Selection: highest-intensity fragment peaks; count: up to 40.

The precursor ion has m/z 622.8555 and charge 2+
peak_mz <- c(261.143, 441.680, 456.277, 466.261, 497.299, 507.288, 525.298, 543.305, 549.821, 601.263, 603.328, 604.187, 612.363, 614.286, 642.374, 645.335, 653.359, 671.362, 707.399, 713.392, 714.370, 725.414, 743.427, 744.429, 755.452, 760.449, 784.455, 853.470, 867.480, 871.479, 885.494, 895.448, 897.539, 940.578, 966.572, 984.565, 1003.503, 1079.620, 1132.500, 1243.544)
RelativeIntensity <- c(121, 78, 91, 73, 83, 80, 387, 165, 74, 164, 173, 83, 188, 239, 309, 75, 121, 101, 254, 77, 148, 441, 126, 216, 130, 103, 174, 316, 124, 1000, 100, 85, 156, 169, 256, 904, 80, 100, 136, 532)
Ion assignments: 261.143 [y2] | 603.328 [y5] | 543.305 [b6] | 642.374 [b7] | 743.427 [b8] | 871.479 [b9] | 984.565 [b10] | 525.298 [b6-H2O] | 725.414 [b8-H2O] | 853.470 [b9-H2O] | 1079.620 [b11-H2O] | 456.277 [TQIL internal]
Rank 1: TVATGLVTQILE
ID confidence: 90%
PTMs: none
Molecular formula: C55H97N13O19
Theoretical neutral mass: 1243.7024 Da
Precursor error: -4.8 ppm
Bond coverage: 5 of 11
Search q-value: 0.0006
Taxon: Periconia digitata
Precursor neutral mass: 1243.696 Da
Order not fixed by the main ion series: T1-L6, L11-E12

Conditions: Organism of origin: Periconia digitata. Sample details: strain: Y3 (CNCM I-4278); material: mycelium. The peptides result from digestion with trypsin. MS instrument: timsTOF Pro.